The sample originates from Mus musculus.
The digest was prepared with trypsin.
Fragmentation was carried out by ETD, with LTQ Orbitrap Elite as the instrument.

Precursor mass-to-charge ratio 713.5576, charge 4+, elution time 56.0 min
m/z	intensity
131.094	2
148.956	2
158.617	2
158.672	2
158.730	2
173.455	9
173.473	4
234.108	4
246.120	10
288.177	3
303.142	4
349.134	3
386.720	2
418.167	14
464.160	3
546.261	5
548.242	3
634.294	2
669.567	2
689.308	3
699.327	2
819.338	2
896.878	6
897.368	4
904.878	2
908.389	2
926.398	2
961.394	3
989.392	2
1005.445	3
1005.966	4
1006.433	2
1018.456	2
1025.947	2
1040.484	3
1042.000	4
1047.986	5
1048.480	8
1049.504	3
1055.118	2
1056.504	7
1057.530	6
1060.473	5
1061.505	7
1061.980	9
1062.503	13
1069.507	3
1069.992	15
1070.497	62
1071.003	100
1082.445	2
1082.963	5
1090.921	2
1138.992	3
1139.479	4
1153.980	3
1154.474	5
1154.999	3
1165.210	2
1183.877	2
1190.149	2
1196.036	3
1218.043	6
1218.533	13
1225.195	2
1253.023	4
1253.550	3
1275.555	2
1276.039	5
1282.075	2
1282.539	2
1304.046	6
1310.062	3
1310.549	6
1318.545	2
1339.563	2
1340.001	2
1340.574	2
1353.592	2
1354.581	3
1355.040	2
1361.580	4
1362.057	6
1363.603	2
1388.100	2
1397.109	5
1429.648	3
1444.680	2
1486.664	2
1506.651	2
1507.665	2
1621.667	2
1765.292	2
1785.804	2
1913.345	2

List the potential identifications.
ESDDKPEIEDVGSDEEEEEKKDGDK, 0.99

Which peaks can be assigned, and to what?
131.09 [z_1]; 234.11 [c_2]; 246.12 [z_2]; 303.14 [z_3]; 349.13 [c_3]; 418.17 [z_4]; 464.16 [c_4]; 546.26 [z_5]; 689.31 [c_6]; 896.88 [z_16(2+)]; 961.39 [z_17(2+)]; 1060.47 [c_9]; 1082.45 [z_19(2+)]; 1153.98 [c_20(2+)]; 1154.47 [c_20(2+) M+1]; 1218.04 [c_21(2+)]; 1275.56 [c_22(2+)]; 1304.05 [c_23(2+)]; 1310.06 [z_23(2+)]; 1353.59 [z_24(2+)]; 1361.58 [c_24(2+)]